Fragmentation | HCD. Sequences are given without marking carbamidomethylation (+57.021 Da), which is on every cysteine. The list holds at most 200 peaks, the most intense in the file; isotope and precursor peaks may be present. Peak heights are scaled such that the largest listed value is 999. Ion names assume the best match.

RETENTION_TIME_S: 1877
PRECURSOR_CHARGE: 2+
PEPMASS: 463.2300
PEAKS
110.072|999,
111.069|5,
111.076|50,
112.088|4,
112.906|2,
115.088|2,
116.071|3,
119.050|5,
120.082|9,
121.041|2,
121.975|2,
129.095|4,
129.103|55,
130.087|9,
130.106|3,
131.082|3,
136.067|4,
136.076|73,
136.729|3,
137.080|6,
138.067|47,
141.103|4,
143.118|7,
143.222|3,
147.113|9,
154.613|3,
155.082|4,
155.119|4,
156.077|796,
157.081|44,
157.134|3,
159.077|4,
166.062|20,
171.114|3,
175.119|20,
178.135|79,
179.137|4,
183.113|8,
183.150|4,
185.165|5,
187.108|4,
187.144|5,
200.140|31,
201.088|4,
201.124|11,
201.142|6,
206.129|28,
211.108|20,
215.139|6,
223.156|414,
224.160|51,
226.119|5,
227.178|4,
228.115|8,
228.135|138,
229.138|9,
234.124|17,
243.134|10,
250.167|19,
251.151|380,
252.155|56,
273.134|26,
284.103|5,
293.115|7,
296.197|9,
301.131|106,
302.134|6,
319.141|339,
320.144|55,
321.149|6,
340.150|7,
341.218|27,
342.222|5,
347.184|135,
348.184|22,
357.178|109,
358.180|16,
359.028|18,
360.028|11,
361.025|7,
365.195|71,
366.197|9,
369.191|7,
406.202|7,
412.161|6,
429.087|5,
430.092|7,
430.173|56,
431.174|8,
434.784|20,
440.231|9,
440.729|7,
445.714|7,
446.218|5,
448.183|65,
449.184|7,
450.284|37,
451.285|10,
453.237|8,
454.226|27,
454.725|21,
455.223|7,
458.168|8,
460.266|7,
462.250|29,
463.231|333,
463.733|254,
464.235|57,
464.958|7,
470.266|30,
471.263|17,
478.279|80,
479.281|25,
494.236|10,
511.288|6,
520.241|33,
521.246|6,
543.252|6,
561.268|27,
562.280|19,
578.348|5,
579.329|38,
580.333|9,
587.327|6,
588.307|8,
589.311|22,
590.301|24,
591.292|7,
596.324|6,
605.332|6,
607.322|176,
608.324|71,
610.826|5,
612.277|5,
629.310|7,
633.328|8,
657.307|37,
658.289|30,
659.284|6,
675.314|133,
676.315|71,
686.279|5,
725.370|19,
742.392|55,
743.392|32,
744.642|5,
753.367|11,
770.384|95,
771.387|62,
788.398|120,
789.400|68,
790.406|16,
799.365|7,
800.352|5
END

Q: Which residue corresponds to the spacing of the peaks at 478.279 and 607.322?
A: The observed gap, 129.043, agrees with the residue mass of glutamate (E), 129.043.

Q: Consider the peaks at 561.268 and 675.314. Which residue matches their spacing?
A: Spacing 114.046 -> asparagine (N), residue mass 114.043.

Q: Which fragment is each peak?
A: [(156.077, "y1"), (319.141, "y2"), (448.183, "y3"), (561.268, "y4"), (675.314, "y5"), (788.398, "y6"), (251.151, "b2"), (365.195, "b3"), (478.279, "b4"), (607.322, "b5"), (770.384, "b6"), (138.067, "y1-H2O"), (301.131, "y2-H2O"), (430.173, "y3-H2O"), (657.307, "y5-H2O"), (658.289, "y5-NH3"), (347.184, "b3-H2O"), (460.266, "b4-H2O"), (589.311, "b5-H2O"), (590.301, "b5-NH3"), (753.367, "b6-NH3"), (223.156, "a2"), (450.284, "a4"), (579.329, "a5"), (742.392, "a6"), (454.226, "precursor-H2O^2"), (463.231, "precursor^2"), (200.140, "int(LN-CO)"), (215.139, "int(LE-CO)"), (228.135, "int(LN)"), (243.134, "int(LE)"), (293.115, "int(EY)"), (341.218, "int(LNL)"), (357.178, "int(NLE)"), (406.202, "int(LEY)"), (470.266, "int(LNLE)"), (520.241, "int(NLEY)"), (110.072, "immonium H"), (136.076, "immonium Y"), (111.076, "immonium H+i"), (137.080, "immonium Y+i"), (157.081, "y1+i"), (201.142, "int(LN-CO)+i"), (224.160, "a2+i"), (229.138, "int(LN)+i"), (252.155, "b2+i"), (302.134, "y2-H2O+i"), (320.144, "y2+i"), (321.149, "y2+2i"), (342.222, "int(LNL)+i"), (348.184, "b3-H2O+i"), (358.180, "int(NLE)+i"), (366.197, "b3+i"), (431.174, "y3-H2O+i"), (449.184, "y3+i"), (451.285, "a4+i"), (454.725, "precursor-H2O^2+i"), (455.223, "precursor-H2O^2+2i"), (463.733, "precursor^2+i"), (464.235, "precursor^2+2i"), (479.281, "b4+i"), (521.246, "int(NLEY)+i"), (580.333, "a5+i"), (608.324, "b5+i"), (676.315, "y5+i"), (743.392, "a6+i"), (771.387, "b6+i"), (789.400, "y6+i"), (790.406, "y6+2i")]

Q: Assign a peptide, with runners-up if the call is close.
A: HLNLEYH
Probability: 99%

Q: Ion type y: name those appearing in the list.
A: y1, y2, y3, y4, y5 and y6.